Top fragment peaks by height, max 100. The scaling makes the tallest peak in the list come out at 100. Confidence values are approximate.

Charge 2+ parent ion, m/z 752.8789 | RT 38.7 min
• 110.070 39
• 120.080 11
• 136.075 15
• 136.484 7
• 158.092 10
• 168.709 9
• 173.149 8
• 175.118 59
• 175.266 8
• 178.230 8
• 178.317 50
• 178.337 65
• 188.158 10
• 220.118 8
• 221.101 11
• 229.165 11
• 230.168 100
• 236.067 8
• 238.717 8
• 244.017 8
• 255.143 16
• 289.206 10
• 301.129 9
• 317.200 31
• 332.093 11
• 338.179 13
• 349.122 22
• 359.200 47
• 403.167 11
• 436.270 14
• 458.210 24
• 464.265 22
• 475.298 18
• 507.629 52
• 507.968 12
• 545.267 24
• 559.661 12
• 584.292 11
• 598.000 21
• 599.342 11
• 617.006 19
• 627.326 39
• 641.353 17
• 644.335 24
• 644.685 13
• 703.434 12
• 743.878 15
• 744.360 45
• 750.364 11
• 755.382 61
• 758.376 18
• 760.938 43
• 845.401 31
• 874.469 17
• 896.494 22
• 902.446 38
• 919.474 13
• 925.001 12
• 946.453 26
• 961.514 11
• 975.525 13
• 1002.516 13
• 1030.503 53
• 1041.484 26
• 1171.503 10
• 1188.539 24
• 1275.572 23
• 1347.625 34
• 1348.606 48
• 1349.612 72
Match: (tmt)-SFYQFQHYR (99%)
Modifications: a TMT 6/10/11-plex tag on the N-terminus; Formula: C69[13C]4H98N17[15N]O17; Calculated monoisotopic mass: 1503.7462 Da; Precursor error: -2.0 ppm; Cleavages seen: 8 of 8; Source protein: Exosome RNA helicase MTR4 (MTREX, P42285); Residues: 588-596; Precursor neutral mass: 1503.743 Da
Annotated peaks: tag ion at 230.168 | b_4+ at 755.382 | y_1+ at 175.118 | b_6+ at 1030.503 | p-NH3++ at 744.360 | H immonium at 110.070 | b_3+ at 627.326 | b_5+ at 902.446 | b_1+ at 317.200 | y_7+ at 1041.484 | y_8+ at 1188.539 | y_3-NH3+ at 458.210 | b_2+ at 464.265 | p-H2O++ at 743.878 | Y immonium at 136.075 | a_2+ at 436.270 | y_2+ at 338.179 | a_6+ at 1002.516 | y_5+ at 750.364 | b_7++ at 584.292 | a_3+ at 599.342 | F immonium at 120.080 | y_8-NH3+ at 1171.503 | a_1+ at 289.206 | y_1-NH3+ at 158.092

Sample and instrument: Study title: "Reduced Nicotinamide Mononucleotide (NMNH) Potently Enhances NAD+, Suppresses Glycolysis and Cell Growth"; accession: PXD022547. The analysed material came from Homo sapiens. Recorded for this sample: material: cultured cells. Proteins were cut into peptides with trypsin. Instrument: Orbitrap Fusion Lumos, HCD.